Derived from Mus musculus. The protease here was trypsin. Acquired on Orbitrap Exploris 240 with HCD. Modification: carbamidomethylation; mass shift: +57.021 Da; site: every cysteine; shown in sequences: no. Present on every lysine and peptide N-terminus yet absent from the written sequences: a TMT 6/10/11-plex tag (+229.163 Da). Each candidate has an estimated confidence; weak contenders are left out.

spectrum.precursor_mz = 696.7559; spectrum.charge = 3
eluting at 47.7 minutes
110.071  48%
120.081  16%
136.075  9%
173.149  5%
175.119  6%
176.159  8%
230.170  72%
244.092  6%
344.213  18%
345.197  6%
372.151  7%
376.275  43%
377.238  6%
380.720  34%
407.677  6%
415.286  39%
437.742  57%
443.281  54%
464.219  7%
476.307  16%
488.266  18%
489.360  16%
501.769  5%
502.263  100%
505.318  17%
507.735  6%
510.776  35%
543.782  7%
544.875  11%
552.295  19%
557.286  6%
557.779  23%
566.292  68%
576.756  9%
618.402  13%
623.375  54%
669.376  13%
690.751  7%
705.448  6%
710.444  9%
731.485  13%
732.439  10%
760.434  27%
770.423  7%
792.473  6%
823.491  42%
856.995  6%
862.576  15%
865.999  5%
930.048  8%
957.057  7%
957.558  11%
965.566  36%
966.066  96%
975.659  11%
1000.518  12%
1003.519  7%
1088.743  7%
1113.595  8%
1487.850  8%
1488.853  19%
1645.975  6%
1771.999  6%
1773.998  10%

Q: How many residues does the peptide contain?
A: Residue count: 13.

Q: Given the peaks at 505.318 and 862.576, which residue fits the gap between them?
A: The match is lysine (K) with a TMT 6/10/11-plex tag: gap 357.258, residue mass 357.258.

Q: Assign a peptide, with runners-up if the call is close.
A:
- GGVPETTELLKEK | 99%

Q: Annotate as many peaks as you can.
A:
230.17	cleaved tag
344.21	b2
376.28	y1
415.29	a3
443.28	b3
505.32	y2
544.88	y5(2+)
669.38	b5
690.75	precursor-18(3+)
710.44	y8(2+)
770.42	b6
792.47	b11(2+)
823.49	y10(2+)
857.00	b12(2+)
862.58	y3
975.66	y4
1000.52	b8
1088.74	y5
1113.60	b9
1645.98	y10